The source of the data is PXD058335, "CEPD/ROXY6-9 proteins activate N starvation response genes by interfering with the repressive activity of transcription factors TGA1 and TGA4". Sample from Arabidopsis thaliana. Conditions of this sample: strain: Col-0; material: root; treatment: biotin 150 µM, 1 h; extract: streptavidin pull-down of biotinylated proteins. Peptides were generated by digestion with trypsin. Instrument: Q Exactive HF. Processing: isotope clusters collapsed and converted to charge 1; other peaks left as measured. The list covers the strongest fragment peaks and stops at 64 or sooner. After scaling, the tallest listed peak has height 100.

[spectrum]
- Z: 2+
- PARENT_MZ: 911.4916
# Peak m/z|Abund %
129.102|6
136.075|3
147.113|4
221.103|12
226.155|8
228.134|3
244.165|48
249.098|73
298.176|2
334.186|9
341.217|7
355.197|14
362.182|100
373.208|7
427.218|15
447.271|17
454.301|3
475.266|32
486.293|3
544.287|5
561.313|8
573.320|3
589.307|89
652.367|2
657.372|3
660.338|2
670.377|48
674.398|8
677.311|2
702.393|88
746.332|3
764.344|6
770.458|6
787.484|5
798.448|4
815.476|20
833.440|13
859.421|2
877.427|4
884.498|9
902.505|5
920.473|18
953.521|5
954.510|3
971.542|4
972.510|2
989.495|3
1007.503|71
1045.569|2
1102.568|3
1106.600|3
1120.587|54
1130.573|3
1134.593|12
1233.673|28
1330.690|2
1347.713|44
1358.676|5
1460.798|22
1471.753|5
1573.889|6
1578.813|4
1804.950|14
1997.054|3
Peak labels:
y1 +K: 147.113
y2 +P: 244.165
y3 +E: 373.208
y4 +L: 486.293
y5 +S: 573.320
y6 +P: 670.377
y7 +Y: 833.440
y8 +S: 920.473
y9 +S: 1007.503
y10 +I: 1120.587
y11 +L: 1233.673
y12 +N: 1347.713
y13 +L: 1460.798
y14 +L: 1573.889
b2 +[Gln->pyro-Glu]-QH: 249.098
b3 +L: 362.182
b4 +L: 475.266
b5 +N: 589.307
b6 +L: 702.393
b7 +I: 815.476
b8 +S: 902.505
b14: 1578.813
y1-H2O: 129.102
y2-H2O: 226.155
y3-H2O: 355.197
y6-H2O: 652.367
y9-H2O: 989.495
y10-H2O: 1102.568
y12-NH3: 1330.690
b7-NH3: 798.448
b8-H2O: 884.498
b9-NH3: 972.510
b10-H2O: 1134.593
b12-NH3++: 660.338
a2: 221.103
a3: 334.186
a4: 447.271
a5: 561.313
a6: 674.398
a7: 787.484
int LN: 228.134
int PSL: 298.176
int LLN: 341.217
int PSLE: 427.218
int LLNL: 454.301
imm Y: 136.075
Candidate: [Gln->pyro-Glu]-QHLLNLISSYPSLEPK
Reliability: very high
Could also be: none
Mods: cyclisation to pyroglutamate on the N-terminus
Elemental formula: C84H132N20O25
Monoisotopic mass: 1820.9672 Da
Precursor mass error: +0.8 ppm
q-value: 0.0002
From protein: Protein ELC (ELC, Q9LHG8)
Protein positions: 39-54
Species: Arabidopsis thaliana
Neutral mass: 1820.969 Da
Order not shown by the fragments: Q1-H2